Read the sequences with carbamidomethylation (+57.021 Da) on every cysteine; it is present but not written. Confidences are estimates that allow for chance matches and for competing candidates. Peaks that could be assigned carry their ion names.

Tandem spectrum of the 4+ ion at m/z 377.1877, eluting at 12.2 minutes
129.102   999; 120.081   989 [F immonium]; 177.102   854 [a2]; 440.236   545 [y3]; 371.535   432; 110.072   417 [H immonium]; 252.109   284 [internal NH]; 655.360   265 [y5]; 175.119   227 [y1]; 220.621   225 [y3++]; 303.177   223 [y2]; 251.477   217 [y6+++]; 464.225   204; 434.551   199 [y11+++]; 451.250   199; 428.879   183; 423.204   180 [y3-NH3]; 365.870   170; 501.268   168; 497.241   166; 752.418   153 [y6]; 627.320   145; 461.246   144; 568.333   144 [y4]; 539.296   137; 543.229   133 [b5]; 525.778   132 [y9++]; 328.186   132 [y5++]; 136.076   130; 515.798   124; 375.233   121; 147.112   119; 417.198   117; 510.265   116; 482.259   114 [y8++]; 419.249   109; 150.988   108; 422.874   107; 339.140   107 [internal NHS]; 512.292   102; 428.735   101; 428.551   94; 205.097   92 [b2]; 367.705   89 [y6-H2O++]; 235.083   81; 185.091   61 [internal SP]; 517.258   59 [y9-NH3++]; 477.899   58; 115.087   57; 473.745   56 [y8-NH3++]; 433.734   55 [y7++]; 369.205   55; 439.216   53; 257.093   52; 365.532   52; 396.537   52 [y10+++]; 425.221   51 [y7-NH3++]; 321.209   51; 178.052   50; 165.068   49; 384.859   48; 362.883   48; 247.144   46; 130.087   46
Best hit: GFNHSPNPSKHQR
Assignment confidence: secure
Modifications: none
Formula: C64H96N24O19
Explained intensity: 55%
Cleavages seen: 11 of 12
Protein: Zinc finger protein 195 (ZNF195, O14628)
Organism: Homo sapiens
Residues whose order the peaks leave open: G1-F2

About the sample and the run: Sample source (organism): Homo sapiens. The sample: strain: HEK293T; material: cells; genotype: FLAG-KAP1 overexpression. Proteolysis: trypsin. Note that the data were acquired on Q Exactive with HCD fragmentation.